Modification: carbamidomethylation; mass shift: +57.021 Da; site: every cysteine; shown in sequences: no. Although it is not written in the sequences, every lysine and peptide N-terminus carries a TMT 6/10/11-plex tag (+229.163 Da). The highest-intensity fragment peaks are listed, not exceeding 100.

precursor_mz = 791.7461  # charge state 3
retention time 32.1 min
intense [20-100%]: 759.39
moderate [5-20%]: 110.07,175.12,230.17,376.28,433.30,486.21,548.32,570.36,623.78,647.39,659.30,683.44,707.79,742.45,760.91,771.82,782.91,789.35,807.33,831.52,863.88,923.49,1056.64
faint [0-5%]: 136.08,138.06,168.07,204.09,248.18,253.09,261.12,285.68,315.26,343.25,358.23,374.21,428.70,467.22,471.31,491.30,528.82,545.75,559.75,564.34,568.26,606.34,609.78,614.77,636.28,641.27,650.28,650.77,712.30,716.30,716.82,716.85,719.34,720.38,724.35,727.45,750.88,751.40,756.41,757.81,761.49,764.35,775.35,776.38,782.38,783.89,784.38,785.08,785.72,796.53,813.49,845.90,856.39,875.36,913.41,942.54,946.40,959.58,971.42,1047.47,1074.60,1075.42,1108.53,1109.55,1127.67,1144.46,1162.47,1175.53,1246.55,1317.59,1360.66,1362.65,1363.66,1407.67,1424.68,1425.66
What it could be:
1. SNCQHDFQAPYLLHGK - 99%
Elemental formula: C100[13C]8H163N27[15N]2O29S
Mass error: +2.7 ppm
Matched intensity: 34%
Bond coverage: 12 of 15
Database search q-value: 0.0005
Source protein: MICOS complex subunit Mic10 (Micos10, B2RYW8)
Location: 56-71
Taxon: Rattus norvegicus
Neutral mass: 2372.216 Da
Termini: one end was not made by the enzyme
Residues whose order the peaks leave open: S1-Q4
Peak annotations:
ion	m/z
immonium H	110.07
immonium Y	136.08
tag ion	230.17
y3++	285.68
internal-PYL	374.21
y1	376.28
b5++	428.70
y2	433.30
b6++	486.21
y7++	528.82
b7++	559.75
y8++	564.34
y3	570.36
b8-H2O++	614.77
b8++	623.78
b9++	659.30
y4	683.44
b4	719.34
b11++	789.35
y5	796.53
b12++	845.90
b5	856.39
y6	959.58
b6	971.42
y7	1056.64
y8	1127.67
b8	1246.55
b9	1317.59

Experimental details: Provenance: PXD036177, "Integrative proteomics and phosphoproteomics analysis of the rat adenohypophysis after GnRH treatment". The sample was obtained from Rattus norvegicus. Recorded for this sample: material: adenohypophysis; multiplexed conditions: negative control and GnRH (gonadorelin) treated. Enzyme: trypsin. Peptides were fragmented with HCD and the spectra were recorded on Q Exactive HF.